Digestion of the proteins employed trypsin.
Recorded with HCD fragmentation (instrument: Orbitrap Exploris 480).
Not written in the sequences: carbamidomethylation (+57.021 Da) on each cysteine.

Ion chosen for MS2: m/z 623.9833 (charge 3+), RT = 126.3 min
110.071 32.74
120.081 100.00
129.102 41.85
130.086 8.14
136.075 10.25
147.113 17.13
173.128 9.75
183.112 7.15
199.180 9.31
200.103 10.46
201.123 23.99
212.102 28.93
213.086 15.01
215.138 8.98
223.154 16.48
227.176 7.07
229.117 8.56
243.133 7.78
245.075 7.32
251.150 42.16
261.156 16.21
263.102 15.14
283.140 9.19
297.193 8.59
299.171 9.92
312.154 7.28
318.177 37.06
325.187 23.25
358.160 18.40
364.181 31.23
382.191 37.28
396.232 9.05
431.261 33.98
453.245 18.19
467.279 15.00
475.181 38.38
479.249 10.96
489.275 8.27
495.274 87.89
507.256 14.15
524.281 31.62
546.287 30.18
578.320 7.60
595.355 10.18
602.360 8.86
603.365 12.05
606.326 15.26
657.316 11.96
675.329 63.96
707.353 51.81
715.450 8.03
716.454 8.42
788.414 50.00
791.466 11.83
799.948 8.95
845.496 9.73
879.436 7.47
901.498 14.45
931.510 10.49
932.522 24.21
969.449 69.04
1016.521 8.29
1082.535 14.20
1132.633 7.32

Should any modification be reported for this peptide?
No, there is none to report.

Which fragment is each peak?
y1 (147.113), y2 (261.156), y3 (318.177), y4 (431.261), y5 (546.287), y6 (675.329), y7 (788.414), y8 (901.498), y9 (1016.521), b2 (251.150), b3 (382.191), b4 (495.274), b6 (707.353), b8 (969.449), b9 (1082.535), y1-18 (129.102), y1-17 (130.086), y6-18 (657.316), b3-18 (364.181), a2 (223.154), a4 (467.279), int. LL-28 (199.180), int. DL-28 (201.123), int. PD (213.086), int. LE-28 (215.138), int. LL (227.176), int. DL (229.117), int. LE (243.133), int. ED (245.075), int. DF (263.102), int. LED (358.160), int. PDFD (475.181), Imm-H (110.071), Imm-F (120.081)

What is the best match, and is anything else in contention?
HLMLPDFDLLEDIGNK (99%)

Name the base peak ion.
m/z 120.081 is identified as Imm-F, representing the immonium ion of phenylalanine.

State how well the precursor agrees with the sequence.
Calculated m/z: 623.9854; error: -3.3 ppm.